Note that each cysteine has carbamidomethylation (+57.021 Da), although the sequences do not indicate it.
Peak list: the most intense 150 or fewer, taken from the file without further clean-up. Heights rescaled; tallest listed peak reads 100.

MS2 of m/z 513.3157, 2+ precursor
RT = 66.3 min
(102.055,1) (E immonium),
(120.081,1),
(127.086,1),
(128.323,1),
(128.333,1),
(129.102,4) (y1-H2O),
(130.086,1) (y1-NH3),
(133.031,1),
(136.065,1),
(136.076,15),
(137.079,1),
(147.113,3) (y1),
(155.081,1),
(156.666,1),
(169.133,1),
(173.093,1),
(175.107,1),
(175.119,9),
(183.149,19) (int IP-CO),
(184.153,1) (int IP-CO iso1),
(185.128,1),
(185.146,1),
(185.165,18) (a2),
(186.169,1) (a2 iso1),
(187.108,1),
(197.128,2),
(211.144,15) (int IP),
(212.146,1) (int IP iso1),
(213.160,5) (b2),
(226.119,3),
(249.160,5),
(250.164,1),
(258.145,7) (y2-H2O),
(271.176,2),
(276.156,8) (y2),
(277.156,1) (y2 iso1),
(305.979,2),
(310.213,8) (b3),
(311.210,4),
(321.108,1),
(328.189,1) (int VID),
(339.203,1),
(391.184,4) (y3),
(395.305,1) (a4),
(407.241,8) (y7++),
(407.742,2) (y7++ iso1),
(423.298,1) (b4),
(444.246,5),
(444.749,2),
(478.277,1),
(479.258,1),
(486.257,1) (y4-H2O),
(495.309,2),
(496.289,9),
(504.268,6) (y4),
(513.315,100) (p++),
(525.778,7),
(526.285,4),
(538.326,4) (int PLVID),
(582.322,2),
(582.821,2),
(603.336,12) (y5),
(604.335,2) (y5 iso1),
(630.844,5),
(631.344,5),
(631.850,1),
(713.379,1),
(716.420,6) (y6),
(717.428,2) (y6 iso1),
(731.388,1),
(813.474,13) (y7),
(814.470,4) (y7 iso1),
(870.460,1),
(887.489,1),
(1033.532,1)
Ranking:
  VIPLVIDEK	99%
Modifications: none | Chemical formula: C48H84N10O14 | Calculated mass: 1024.6168 Da | Matched intensity: 72% | Cleavages seen: 7 of 8 | Protein: Molybdopterin molybdenumtransferase (CD630_20690, Q188D6) | Organism: Clostridioides difficile | Observed mass: 1024.617 Da | Residues whose order the peaks leave open: V1-I2

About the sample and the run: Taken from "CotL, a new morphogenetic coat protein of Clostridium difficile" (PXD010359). Derived from Clostridioides difficile 630. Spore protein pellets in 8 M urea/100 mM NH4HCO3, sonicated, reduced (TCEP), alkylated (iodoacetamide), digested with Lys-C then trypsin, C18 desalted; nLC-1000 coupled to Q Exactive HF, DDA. Experimental condition: strain: 630; material: spores; extract: total spore proteins, urea 8 M. The sample was digested using trypsin. MS instrument: Q Exactive HF | fragmentation: HCD.